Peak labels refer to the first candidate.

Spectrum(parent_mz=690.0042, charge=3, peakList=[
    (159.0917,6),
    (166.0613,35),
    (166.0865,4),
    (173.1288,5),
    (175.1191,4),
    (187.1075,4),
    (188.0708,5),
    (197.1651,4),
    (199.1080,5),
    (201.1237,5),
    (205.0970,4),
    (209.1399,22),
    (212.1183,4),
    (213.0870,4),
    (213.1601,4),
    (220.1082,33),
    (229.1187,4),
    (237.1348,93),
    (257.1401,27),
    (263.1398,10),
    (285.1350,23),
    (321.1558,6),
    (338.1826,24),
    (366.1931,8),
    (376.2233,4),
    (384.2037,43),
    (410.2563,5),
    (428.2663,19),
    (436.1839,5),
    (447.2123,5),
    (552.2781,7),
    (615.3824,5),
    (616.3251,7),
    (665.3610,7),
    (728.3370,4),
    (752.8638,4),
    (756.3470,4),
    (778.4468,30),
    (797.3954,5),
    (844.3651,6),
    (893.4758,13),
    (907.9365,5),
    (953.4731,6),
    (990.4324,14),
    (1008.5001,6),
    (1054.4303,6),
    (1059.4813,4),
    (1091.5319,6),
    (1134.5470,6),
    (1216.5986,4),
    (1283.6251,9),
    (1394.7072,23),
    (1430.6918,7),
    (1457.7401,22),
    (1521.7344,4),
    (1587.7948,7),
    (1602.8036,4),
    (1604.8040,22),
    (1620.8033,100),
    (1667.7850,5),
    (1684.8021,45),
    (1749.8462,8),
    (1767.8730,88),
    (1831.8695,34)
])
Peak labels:
a(2) 209.1399
b(2) 237.1348
y(2)-NH3 321.1558
y(2) 338.1826
b(3)-H2O 366.1931
b(3) 384.2037
y(3)-NH3 436.1839
y(4) 552.2781
y(5) 665.3610
y(6) 778.4468
y(7) 893.4758
y(8) 1008.5001
y(9)-CH4SO 1091.5319
y(11)-CH4SO 1394.7072
y(13)-CH4SO 1620.8033
y(13)-NH3 1667.7850
y(13) 1684.8021
y(14)-CH4SO 1767.8730
y(14) 1831.8695
Hits:
1. VHFPEFRM[Oxidation]DDILVDRY | 0.99
Theoretical neutral mass: 2066.9884 Da
Matched intensity: 60%
Bond coverage: 8 of 15
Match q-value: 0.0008
Protein: NADH dehydrogenase [ubiquinone] 1 alpha subcomplex subunit 10, mitochondrial (nuo-4, Q21233)
Protein positions: 99-114

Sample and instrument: The sample originates from Caenorhabditis elegans. Sample details: strain: syp-4::ha(ie29); gfp::cosa-1(meIs8); genotype: HA-tagged SYP-4, GFP-tagged COSA-1; material: meiotic nuclei from germline; time: young adult (48 hours after L1); medium: peptone-enriched nematode growth medium with E. coli OP50; treatment: bait: anti-HA antibody (SYP-4::HA); extract: anti-HA immunoprecipitation, in-gel digestion. Digestion enzyme: chymotrypsin.